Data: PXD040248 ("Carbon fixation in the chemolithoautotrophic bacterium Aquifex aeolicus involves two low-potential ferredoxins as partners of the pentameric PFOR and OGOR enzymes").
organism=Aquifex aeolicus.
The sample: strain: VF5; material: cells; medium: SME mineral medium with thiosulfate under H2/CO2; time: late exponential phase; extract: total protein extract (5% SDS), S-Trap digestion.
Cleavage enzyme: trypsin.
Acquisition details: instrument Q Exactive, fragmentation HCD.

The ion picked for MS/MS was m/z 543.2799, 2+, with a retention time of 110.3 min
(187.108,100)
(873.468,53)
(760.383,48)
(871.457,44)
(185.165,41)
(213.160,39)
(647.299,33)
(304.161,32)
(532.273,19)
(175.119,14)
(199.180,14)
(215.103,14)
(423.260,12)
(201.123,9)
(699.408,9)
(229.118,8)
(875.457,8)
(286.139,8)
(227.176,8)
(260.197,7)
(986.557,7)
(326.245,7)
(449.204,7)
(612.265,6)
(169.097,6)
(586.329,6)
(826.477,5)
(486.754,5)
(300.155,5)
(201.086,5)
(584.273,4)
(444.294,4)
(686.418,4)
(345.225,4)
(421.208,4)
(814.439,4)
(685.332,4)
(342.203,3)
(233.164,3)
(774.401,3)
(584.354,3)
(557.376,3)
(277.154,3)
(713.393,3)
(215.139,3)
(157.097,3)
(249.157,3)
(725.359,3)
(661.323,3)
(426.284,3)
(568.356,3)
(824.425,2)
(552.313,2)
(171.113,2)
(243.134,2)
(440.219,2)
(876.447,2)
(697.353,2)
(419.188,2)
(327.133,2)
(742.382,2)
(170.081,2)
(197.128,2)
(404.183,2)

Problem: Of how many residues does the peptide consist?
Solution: Number of residues: 9.

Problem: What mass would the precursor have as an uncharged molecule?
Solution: Multiplying (m/z − 1.00728) by 2 gives a neutral mass of 1084.545 Da.

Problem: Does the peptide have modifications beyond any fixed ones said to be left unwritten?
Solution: No, nothing to report.

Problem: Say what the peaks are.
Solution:
| m/z | ion |
|---|---|
| 260.197 | y2 +LK |
| 423.260 | y3 +Y |
| 586.329 | y4 +Y |
| 699.408 | y5 +L |
| 814.439 | y6 +D |
| 871.457 | y7 +G |
| 215.103 | b2 +DV |
| 187.108 | a2 |
| 286.139 | int(GDL) |
| 440.219 | int(LYY) |
| 449.204 | int(GDLY) |

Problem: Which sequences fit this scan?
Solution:
  DVGDLYYLK | 99%
Likely co-fragmented peptide: VLIIDIDER, 2+, precursor 543.31. Ions: y1 175.119, b2 213.160, y2 304.161, b3 326.245, y3 419.188, y4 532.273, y5 647.299, y6 760.383, y7 873.468, y8 986.557